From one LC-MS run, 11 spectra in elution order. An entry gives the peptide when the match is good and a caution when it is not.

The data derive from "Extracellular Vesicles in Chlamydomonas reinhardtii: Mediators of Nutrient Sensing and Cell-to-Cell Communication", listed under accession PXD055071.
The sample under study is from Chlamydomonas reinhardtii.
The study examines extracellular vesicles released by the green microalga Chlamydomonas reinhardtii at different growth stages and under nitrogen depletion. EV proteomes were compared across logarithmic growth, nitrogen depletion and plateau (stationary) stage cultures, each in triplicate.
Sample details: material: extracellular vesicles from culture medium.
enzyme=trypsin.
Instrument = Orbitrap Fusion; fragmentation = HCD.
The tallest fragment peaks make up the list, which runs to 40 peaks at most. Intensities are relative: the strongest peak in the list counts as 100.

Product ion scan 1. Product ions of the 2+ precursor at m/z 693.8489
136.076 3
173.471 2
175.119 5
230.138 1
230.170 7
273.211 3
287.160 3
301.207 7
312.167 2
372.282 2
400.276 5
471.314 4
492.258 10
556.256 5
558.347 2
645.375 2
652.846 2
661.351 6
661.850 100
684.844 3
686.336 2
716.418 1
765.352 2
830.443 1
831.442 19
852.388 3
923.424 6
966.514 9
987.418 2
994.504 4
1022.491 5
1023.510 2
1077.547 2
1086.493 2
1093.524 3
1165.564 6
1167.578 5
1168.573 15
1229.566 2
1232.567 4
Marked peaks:
- y1 +R, 175.119
- y4 +YM[+15.9949]A, 556.256
- y9, 987.418
- y10 +V, 1086.493
- b1 +[+229.1629]-A, 301.207
- b2 +V, 400.276
- b3 +A, 471.314
- b4 +S, 558.347
- b5 +S, 645.375
- b6 +A, 716.418
- b7 +D, 831.442
- b8 +Y, 994.504
- y4-64, 492.258
- y7-64, 765.352
- y8-64, 852.388
- y9-64, 923.424
- y10-64, 1022.491
- b9-64, 1077.547
- a1, 273.211
- a2, 372.282
- a8, 966.514
- precursor-64^2, 661.850
- precursor-18^2, 684.844
- imm. Y, 136.076
- whole tag, 230.170
ID: [+229.1629]-AVASSADYM[+15.9949]AR (99%)
Calculated mass: 1385.6812 Da
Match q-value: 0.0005
Protein: ACT domain-containing protein (CHLRE_18g749447v5, A0A2K3CNJ5)
Residues: 812-822

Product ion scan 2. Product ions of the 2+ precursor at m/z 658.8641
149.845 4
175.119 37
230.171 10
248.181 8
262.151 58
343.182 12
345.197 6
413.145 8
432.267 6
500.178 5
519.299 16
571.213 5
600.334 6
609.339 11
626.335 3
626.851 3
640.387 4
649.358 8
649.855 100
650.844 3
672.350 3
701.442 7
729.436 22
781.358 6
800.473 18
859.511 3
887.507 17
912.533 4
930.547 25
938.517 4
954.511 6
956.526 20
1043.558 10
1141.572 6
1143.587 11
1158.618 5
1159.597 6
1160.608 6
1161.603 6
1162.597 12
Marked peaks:
- y1 +R, 175.119
- b5, 672.350
- precursor-18^2, 649.855
- whole tag, 230.171
ID: [+229.1629]-NAAGEVVSAGGR (60%)

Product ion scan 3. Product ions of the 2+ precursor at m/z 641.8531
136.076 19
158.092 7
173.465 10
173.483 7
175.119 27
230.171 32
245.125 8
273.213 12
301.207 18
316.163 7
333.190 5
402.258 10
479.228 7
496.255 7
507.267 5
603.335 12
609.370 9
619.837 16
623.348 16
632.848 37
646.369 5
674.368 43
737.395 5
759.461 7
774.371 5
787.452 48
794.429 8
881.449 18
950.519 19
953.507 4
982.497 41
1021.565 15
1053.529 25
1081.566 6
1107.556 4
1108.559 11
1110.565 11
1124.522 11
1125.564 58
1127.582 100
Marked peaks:
- y1 +R, 175.119
- y3 +AS, 333.190
- y4 +Y, 496.255
- y7 +GAI, 737.395
- y8 +G, 794.429
- y9 +S, 881.449
- y10 +T, 982.497
- b1 +[+229.1629]-A, 301.207
- b2 +T, 402.258
- b5 +SGG, 603.335
- b6 +A, 674.368
- b7 +I, 787.452
- b8 +Y, 950.519
- b9 +A, 1021.565
- y1-17, 158.092
- y2-17, 245.125
- y3-17, 316.163
- y4-17, 479.228
- a1, 273.213
- a7, 759.461
- precursor-18^2, 632.848
- imm. Y, 136.076
- whole tag, 230.171
ID: [+229.1629]-ATSGGAIYASR (99%)
Calculated mass: 1281.6880 Da
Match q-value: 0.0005
Protein: EF-hand domain-containing protein (CHLRE_01g040850v5, A0A2K3E7D7)
Residues: 462-472

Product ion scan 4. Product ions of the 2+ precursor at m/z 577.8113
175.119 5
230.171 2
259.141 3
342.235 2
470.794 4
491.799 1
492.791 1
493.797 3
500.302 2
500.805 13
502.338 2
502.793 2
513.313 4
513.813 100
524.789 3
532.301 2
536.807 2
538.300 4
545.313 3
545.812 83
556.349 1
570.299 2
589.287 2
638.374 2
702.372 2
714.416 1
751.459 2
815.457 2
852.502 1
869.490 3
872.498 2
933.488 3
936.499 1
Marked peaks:
- y1 +R, 175.119
- y4 +IIT, 502.338
- y2-17, 259.141
- y6-64, 714.416
- b3-64, 589.287
- b4-64, 702.372
- b5-64, 815.457
- precursor-64^2, 545.812
- whole tag, 230.171
ID: [+229.1629]-M[+15.9949]M[+15.9949]EIITR (90%)
Calculated mass: 1153.6038 Da
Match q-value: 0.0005
Protein: Small ribosomal subunit protein eS1 (CHLREDRAFT_168484, A8HS48)
Residues: 168-174

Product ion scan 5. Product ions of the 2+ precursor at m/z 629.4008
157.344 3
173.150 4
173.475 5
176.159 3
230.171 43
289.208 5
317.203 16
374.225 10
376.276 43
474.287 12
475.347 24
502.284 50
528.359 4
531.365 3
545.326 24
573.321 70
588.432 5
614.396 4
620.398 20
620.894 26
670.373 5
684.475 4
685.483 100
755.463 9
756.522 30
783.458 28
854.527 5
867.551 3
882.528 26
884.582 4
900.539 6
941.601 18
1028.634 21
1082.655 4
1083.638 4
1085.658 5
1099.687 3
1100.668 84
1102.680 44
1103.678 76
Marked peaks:
- y1 +K[+229.1629], 376.276
- y2 +V, 475.347
- y3 +I, 588.432
- y4 +P, 685.483
- y5 +A, 756.522
- y6 +Q, 884.582
- y7 +G, 941.601
- b1 +[+229.1629]-S, 317.203
- b2 +G, 374.225
- b3 +Q, 502.284
- b4 +A, 573.321
- b5 +P, 670.373
- b6 +I, 783.458
- b7 +V, 882.528
- y6-17, 867.551
- a1, 289.208
- a3, 474.287
- a4, 545.326
- a6, 755.463
- a7, 854.527
- precursor-18^2, 620.398
- precursor-17^2, 620.894
- whole tag, 230.171
ID: [+229.1629]-SGQAPIVK[+229.1629] (99%)
Calculated mass: 1256.7858 Da
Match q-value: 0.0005
Protein: FAS1 domain-containing protein (CHLRE_17g745097v5, A0A2K3CS22)
Residues: 353-360

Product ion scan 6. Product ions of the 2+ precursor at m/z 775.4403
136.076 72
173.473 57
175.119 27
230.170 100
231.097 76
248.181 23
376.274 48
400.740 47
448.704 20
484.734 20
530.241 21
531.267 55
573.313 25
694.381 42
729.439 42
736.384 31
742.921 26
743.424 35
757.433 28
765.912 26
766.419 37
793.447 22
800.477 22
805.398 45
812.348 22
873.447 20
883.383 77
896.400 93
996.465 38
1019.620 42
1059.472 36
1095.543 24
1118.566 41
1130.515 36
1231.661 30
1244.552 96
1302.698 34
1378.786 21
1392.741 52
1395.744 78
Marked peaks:
- y1 +K[+229.1629], 376.274
- y4 +SC[+57.0215]A, 694.381
- y5 +V, 793.447
- y7 +LL, 1019.620
- b3 +[+229.1629]-EGD, 531.267
- b5 +LL, 757.433
- a5, 729.439
- whole tag, 230.170
ID: [+229.1629]-EGDLLVSC[+57.0215]AK[+229.1629] (90%)
Calculated mass: 1548.8587 Da
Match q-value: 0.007
Protein: Eukaryotic translation initiation factor 3 subunit I (CHLRE_03g194400v5, A8IWL4)
Residues: 21-30

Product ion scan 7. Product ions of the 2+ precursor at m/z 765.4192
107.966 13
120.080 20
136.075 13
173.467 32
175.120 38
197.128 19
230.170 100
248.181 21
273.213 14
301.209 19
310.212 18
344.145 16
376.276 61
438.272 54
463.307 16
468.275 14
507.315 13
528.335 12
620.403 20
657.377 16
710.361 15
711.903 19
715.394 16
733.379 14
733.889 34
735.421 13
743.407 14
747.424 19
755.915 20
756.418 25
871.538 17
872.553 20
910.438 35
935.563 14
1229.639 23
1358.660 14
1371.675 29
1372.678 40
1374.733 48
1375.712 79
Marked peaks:
- y1 +K[+229.1629], 376.276
- y2 +M, 507.315
- y3 +I, 620.403
- y4 +D, 735.421
- y8, 1229.639
- b1 +[+229.1629]-A, 301.209
- b6, 910.438
- a1, 273.213
- precursor-18^2, 756.418
- imm. Y, 136.075
- whole tag, 230.170
ID: [+229.1629]-ATTYEDIMK[+229.1629] (99%)
Calculated mass: 1528.8213 Da
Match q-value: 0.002

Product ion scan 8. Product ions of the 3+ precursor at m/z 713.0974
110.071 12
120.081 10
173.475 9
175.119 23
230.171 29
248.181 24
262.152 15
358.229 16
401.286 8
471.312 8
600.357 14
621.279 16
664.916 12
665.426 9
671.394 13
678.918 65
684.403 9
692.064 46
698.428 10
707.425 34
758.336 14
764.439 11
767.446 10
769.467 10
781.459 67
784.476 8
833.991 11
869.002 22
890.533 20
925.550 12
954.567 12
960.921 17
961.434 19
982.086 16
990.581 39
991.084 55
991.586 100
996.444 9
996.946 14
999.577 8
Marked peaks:
- y1 +R, 175.119
- y3 +LL, 401.286
- y6 +PGE, 684.403
- y7 +P, 781.459
- y12^2, 769.467
- y13^2 +E, 833.991
- y14^2 +L, 890.533
- b1 +[+229.1629]-Q, 358.229
- b2 +L, 471.312
- b3 +E, 600.357
- b4 +A, 671.394
- b5 +L, 784.476
- b7 +NT, 999.577
- b8^2 +K[+229.1629], 678.918
- b12^2, 869.002
- b13^2 +L, 925.550
- b14^2 +L, 982.086
- y7-17, 764.439
- b5-17, 767.446
- precursor-17^3, 707.425
- whole tag, 230.171
ID: [+229.1629]-QLEALNTK[+229.1629]PPGELLR (99%)
Calculated mass: 2136.2672 Da
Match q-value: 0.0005
Protein: Intraflagellar transport protein 144 (IFT144, A9XPA7)
Residues: 1148-1162

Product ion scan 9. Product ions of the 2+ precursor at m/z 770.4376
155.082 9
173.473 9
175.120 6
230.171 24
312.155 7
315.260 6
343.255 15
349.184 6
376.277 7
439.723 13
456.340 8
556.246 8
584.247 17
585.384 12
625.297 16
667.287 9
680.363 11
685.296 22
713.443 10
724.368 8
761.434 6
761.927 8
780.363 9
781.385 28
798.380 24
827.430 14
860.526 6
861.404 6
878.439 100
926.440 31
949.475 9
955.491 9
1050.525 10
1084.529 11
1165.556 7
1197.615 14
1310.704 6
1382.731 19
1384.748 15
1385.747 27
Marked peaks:
- y1 +K[+229.1629], 376.277
- y4 +GC[+57.0215]S, 680.363
- y5 +F, 827.430
- y6 +Q, 955.491
- y7 +E, 1084.529
- y8 +L, 1197.615
- b1 +[+229.1629]-L, 343.255
- b2 +L, 456.340
- b3 +E, 585.384
- b4 +Q, 713.443
- a1, 315.260
- precursor-18^2, 761.434
- precursor-17^2, 761.927
- whole tag, 230.171
ID: [+229.1629]-LLEQFGC[+57.0215]SK[+229.1629] (99%)
Calculated mass: 1538.8532 Da
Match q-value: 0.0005
Protein: Tryptophan--tRNA ligase, cytoplasmic (CHLRE_12g522350v5, A8J5U1)
Residues: 39-47

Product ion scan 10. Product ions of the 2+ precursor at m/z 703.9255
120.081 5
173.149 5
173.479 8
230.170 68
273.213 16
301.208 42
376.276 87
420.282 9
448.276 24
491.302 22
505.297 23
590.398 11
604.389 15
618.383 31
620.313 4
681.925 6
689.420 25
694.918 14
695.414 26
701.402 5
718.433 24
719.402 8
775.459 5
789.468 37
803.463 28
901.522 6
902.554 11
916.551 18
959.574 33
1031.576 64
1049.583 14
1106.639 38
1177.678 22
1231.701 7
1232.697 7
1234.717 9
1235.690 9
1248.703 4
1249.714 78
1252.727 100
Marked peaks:
- y1 +K[+229.1629], 376.276
- y2 +D, 491.302
- y3 +I, 604.389
- y4 +N, 718.433
- y5 +A, 789.468
- y6 +L, 902.554
- y7 +G, 959.574
- y8 +F, 1106.639
- b1 +[+229.1629]-A, 301.208
- b2 +F, 448.276
- b3 +G, 505.297
- b4 +L, 618.383
- b5 +A, 689.420
- b6 +N, 803.463
- b7 +I, 916.551
- b8 +D, 1031.576
- y4-17, 701.402
- a1, 273.213
- a2, 420.282
- precursor-18^2, 694.918
- precursor-17^2, 695.414
- imm. F, 120.081
- whole tag, 230.170
ID: [+229.1629]-AFGLANIDK[+229.1629] (99%)
Calculated mass: 1405.8335 Da
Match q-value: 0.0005
Protein: peptidylprolyl isomerase (CHLRE_03g189800v5, A8IRU6)
Residues: 151-159

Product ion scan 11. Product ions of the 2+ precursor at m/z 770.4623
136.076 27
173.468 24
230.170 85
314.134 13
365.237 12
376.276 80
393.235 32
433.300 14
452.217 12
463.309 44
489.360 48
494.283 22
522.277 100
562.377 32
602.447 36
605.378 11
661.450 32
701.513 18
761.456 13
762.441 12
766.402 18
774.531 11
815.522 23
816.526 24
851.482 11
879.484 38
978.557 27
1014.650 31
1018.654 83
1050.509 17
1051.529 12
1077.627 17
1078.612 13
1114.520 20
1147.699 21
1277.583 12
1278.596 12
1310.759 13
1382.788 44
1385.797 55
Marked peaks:
- y1 +K[+229.1629], 376.276
- y2 +S, 463.309
- y3 +V, 562.377
- y4 +V, 661.450
- y5 +I, 774.531
- y7 +PF, 1018.654
- y8 +E, 1147.699
- b1 +[+229.1629]-Y, 393.235
- b2 +E, 522.277
- b4 +PF, 766.402
- b5 +I, 879.484
- b6 +V, 978.557
- b7 +V, 1077.627
- a1, 365.237
- a2, 494.283
- precursor-18^2, 761.456
- imm. Y, 136.076
- whole tag, 230.170
ID: [+229.1629]-YEPFIVVSK[+229.1629] (99%)
Calculated mass: 1538.9114 Da
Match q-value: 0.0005
Protein: Surfeit locus 2 (CHLRE_04g222950v5, A0A2K3DUD4)
Residues: 67-75